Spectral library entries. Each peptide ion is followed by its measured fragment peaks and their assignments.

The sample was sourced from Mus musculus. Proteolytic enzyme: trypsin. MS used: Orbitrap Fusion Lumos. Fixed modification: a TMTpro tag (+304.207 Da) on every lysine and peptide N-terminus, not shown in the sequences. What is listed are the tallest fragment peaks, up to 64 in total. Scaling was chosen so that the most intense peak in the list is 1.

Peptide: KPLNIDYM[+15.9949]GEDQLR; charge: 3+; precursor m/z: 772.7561
136.076 0.11 <immonium Y>
158.092 0.09 <y(1)-NH3>
175.119 0.35 <y(1)>
183.149 0.07
230.170 0.34
232.177 0.06
233.180 0.14
305.214 0.28 <cleaved tag>
319.194 0.06
322.240 0.09
323.224 0.17
325.187 0.10 <internal PLN>
355.264 0.30
388.288 0.20
398.251 0.06 <y(3)-H2O>
416.262 0.67 <y(3)>
451.320 0.17
460.333 0.11
474.331 0.09 <b(3)^2>
517.353 0.07
531.289 0.18 <y(4)>
553.297 0.06 <internal PLNID>
576.380 0.12
580.391 0.14
582.399 0.36
637.389 0.06
680.892 0.06
717.353 0.21 <y(6)>
737.517 0.73 <b(1)>
751.827 0.06
800.390 0.17 <y(7)-CH4SO>
834.565 0.05 <b(2)>
963.451 0.74 <y(8)-CH4SO>
963.556 0.06
1027.453 0.13 <y(8)>
1034.065 0.06
1046.065 0.12
1061.697 0.39 <b(4)>
1078.062 0.06
1078.480 0.30 <y(9)-CH4SO>
1134.694 0.09
1142.470 0.12 <y(9)>
1146.784 0.07 <a(5)>
1174.779 0.19 <b(5)>
1191.560 0.15 <y(10)-CH4SO>
1289.807 0.54 <b(6)>
1305.599 0.14 <y(11)-CH4SO>
1419.702 0.05
1424.877 0.20 <a(7)>
1452.874 0.13 <b(7)>
1515.744 1.00 <y(13)-CH4SO>
1561.731 0.06 <y(13)-H2O>
1579.741 0.17 <y(13)>
1836.997 0.08 <b(11)-CH4SO>
1930.965 0.07
1938.010 0.07
1939.999 0.07
1942.009 0.18
1969.988 0.05
2080.105 0.08
2092.115 0.36
2160.125 0.16
2235.238 0.11
2252.251 0.76
Est. probability: 99%

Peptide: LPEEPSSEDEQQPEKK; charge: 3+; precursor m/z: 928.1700
175.119 0.14
199.107 0.03 <internal PE-CO>
227.102 0.08 <internal PE>
230.170 0.21
233.181 0.05
240.098 0.03
248.193 0.04
254.114 0.04
304.231 0.06
305.214 0.36 <cleaved tag>
320.189 0.03
356.145 0.11 <internal PEE>
388.288 0.07
390.304 0.39 <a(1)>
417.246 0.13
418.298 1.00 <b(1)>
420.242 0.13
451.320 0.14 <y(1)>
516.194 0.08 <internal PSSED>
532.272 0.09
533.325 0.05
548.373 0.05
605.396 0.05
616.398 0.03 <a(3)>
632.395 0.05
644.393 0.12 <b(3)>
645.238 0.04 <internal PSSEDE>
647.300 0.09
659.403 0.03 <internal PEK>
722.485 0.04
745.441 0.06 <a(4)>
756.297 0.03
762.329 0.06
773.437 0.31 <b(4)>
805.518 0.03
871.332 0.05
877.351 0.04
880.554 0.04
883.621 0.07 <y(2)>
948.582 0.05
952.593 0.06
992.381 0.03
1000.375 0.03
1012.662 0.03 <y(3)>
1044.560 0.03 <b(7)>
1103.541 0.03
1107.413 0.03
1108.714 0.03
1109.719 0.57 <y(4)>
1128.442 0.03
1145.461 0.03
1174.598 0.03 <y(15)-NH3^2>
1220.755 0.09 <y(5)-NH3>
1256.494 0.03
1288.618 0.05 <b(9)>
1417.667 0.05 <b(10)>
1435.592 0.06
1680.686 0.03
1682.697 0.03
1694.693 0.05
1854.825 0.14
2010.061 0.08 <y(12)>
2365.203 0.07 <y(15)>
2622.344 0.04
Est. probability: 99%